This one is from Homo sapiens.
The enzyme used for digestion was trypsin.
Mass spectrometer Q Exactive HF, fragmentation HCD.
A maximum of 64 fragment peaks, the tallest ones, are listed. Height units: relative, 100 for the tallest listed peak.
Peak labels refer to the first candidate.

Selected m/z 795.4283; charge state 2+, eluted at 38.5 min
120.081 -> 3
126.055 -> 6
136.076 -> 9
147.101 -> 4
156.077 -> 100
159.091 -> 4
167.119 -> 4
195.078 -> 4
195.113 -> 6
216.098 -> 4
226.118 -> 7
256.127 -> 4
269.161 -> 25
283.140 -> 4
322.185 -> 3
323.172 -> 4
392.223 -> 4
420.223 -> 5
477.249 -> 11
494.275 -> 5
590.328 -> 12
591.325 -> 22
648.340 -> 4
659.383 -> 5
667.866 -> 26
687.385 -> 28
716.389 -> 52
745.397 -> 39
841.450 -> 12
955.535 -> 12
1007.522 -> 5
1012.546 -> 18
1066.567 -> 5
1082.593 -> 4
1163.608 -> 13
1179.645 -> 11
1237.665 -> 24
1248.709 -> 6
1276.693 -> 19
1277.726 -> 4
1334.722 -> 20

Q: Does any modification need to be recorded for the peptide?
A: No, none.

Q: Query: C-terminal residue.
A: Residue: histidine (H).

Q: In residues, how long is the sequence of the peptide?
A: Residue count: 17.

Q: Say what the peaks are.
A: 156.077 y1+ | 716.389 y15++ | 745.397 y8+ | 667.866 y14++ | 269.161 y2+ | 1237.665 y13+ | 591.325 y6+ | 1334.722 y14+ | 1012.546 y11+ | 590.328 int(PPQGPL) | 955.535 y10+ | 477.249 int(PPPQG) | 226.118 int(PQ) | 195.113 int(PP) | 420.223 int(PPPQ) | 494.275 y5+ | 167.119 int(PP-CO) | 323.172 int(PPQ) | 648.340 y7+ | 283.140 int(PQG) | 256.127 b3+ | 322.185 y3-H2O+

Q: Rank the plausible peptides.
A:
  ASPPPQGPLPGPPGALH [0.99]

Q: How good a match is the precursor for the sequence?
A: The theoretical m/z is 795.4254, which gives an error of +3.7 ppm.

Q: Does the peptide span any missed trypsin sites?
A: No.

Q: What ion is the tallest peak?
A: The peak at m/z 156.077 comes from y1+, that is, the last residue (H), charge 1+.